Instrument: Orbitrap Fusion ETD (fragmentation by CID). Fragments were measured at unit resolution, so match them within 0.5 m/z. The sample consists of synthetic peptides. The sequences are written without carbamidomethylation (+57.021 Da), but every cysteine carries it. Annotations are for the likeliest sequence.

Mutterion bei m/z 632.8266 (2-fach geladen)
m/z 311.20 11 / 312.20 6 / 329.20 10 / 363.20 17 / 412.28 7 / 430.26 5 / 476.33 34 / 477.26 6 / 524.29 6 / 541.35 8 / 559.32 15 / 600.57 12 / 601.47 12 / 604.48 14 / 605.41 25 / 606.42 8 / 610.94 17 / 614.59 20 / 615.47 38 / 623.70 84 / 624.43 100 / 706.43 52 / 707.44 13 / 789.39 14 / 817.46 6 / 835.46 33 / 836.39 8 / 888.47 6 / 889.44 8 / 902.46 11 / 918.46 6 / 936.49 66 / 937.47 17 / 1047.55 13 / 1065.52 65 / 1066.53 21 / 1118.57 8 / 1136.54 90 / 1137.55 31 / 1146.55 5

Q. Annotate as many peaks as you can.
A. 363.20 -> y_3, 476.33 -> y_4, 605.41 -> y_5, 706.43 -> y_6, 835.46 -> y_7, 936.49 -> y_8, 1065.52 -> y_9, 1136.54 -> y_10, 329.20 -> b_3, 430.26 -> b_4, 559.32 -> b_5, 789.39 -> b_7, 902.46 -> b_8, 817.46 -> y_7-H2O, 918.46 -> y_8-H2O, 1047.55 -> y_9-H2O, 524.29 -> y_9-H2O++, 1118.57 -> y_10-H2O, 311.20 -> b_3-H2O, 412.28 -> b_4-H2O, 541.35 -> b_5-H2O, 623.70 -> precursor-H2O++, 477.26 -> y_4 isotope, 606.42 -> y_5 isotope, 707.44 -> y_6 isotope, 836.39 -> y_7 isotope, 937.47 -> y_8 isotope, 1066.53 -> y_9 isotope, 1137.55 -> y_10 isotope

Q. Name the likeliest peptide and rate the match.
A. KAETETEISTR
Conf.: very high
Alternatives: nothing close

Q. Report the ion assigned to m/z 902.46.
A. The peak at m/z 902.46 comes from b_8, that is, the first 8 residues (KAETETEI), charge 1+.

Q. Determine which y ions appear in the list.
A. y3, y4, y5, y6, y7, y8, y9 and y10.

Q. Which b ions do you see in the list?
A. b3, b4, b5, b7 and b8.